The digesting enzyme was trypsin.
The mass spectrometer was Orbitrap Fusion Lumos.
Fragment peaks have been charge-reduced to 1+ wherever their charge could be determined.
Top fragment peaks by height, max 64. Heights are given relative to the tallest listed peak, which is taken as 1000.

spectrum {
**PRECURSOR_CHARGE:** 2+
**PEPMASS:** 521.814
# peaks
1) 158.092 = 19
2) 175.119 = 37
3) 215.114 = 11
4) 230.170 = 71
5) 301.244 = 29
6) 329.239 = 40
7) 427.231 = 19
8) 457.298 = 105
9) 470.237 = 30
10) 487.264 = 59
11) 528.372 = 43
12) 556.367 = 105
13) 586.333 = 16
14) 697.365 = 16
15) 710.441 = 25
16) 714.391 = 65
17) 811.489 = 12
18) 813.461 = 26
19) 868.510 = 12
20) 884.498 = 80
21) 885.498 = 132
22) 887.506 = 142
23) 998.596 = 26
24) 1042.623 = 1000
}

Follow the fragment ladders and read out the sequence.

The 2+ precursor at m/z 521.814 corresponds to a neutral mass of 1041.613 Da.

The y-ion series, read from the C-terminus, with a start of 19.018 (water plus a proton):
y1 175.119: +156.101 = R
y ion 487.264: +312.145 = unidentified residues
y ion 586.333: +99.069 = V
y ion 714.391: +128.058 = Q
Last y ion to whole peptide (MH+): 328.23 = V with the terminal +229.16

b series, reading in from the N-terminus, initial value a proton (1.007):
b1 329.239: +328.232 = V with the terminal +229.16
b2 457.298: +128.059 = Q
b3 556.367: +99.069 = V
b5 710.441: +154.074 = maybe G + P; order not shown
b6 811.489: +101.048 = T
b7 868.510: +57.021 = G
Last b ion to whole peptide (MH+, less water): 156.10 = R

These steps get as far as [+229.1629]-VQV[154.074]TGR, leaving the gaps open.

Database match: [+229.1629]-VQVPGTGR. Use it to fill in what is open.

- PG: calculated 154.074, observed 154.074
The peptide's calculated mass is 1041.613 Da.

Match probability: 99%
Peaks accounted for: 158.092 y1-17 | 175.119 y1 | 215.114 y2-17 | 230.170 whole tag | 301.244 a1 | 329.239 b1 | 457.298 b2 | 470.237 y5-17 | 487.264 y5 | 528.372 a3 | 556.367 b3 | 586.333 y6 | 697.365 y7-17 | 710.441 b5 | 714.391 y7 | 811.489 b6 | 868.510 b7 | 1042.623 precursor